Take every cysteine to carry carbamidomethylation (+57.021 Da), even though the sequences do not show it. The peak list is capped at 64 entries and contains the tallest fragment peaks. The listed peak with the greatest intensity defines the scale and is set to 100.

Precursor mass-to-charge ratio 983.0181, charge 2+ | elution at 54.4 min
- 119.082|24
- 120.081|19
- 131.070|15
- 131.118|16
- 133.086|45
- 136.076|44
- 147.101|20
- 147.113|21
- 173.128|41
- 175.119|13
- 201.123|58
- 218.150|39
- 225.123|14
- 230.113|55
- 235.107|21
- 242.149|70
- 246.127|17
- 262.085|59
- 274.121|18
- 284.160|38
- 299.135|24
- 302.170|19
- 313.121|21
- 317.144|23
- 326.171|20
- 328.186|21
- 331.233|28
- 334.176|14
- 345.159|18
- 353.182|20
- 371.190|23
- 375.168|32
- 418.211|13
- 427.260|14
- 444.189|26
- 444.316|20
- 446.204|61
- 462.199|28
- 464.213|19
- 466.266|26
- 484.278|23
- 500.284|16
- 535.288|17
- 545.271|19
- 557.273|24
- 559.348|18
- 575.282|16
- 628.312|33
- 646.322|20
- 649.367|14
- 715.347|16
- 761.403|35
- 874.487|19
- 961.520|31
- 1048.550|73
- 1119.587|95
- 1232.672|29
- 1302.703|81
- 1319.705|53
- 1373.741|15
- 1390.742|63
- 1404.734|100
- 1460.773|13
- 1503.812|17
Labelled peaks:
147.113: y1 +K
218.150: y2 +A
331.233: y3 +L
444.316: y4 +L
559.348: y5 +D
761.403: y7 +SD
874.487: y8 +L
961.520: y9 +S
1048.550: y10 +S
1119.587: y11 +A
1232.672: y12 +L
1319.705: y13 +S
1390.742: y14 +A
1503.812: y15 +I
201.123: b2 +TV
302.170: b3 +T
462.199: b4 +C
575.282: b5 +I
646.322: b6 +A
284.160: b3-H2O
444.189: b4-H2O
557.273: b5-H2O
628.312: b6-H2O
715.347: b7-H2O
173.128: a2
246.127: int CI-CO
262.085: int TC
274.121: int CI
345.159: int CIA
375.168: int TCI
446.204: int TCIA
Sequence: TVTCIASLASSLSDDLLAK
Conf.: 0.99
Other possibilities: none
Modified residues: only the fixed ones
Calculated mass: 1964.0136 Da
Explained intensity: 54%
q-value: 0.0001
Observed mass: 1964.022 Da
Stretches of unproven order: T1-V2, S13-D14

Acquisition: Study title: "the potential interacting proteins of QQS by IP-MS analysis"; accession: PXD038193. Biological source: Arabidopsis thaliana. The sample: material: anthers; time: flower stage 12-15; genotype: QQS overexpression (35S:QQS-Flag); extract: anti-FLAG immunoprecipitation. The proteins had been digested by trypsin. Instrument used: LTQ. Fragmentation used: HCD.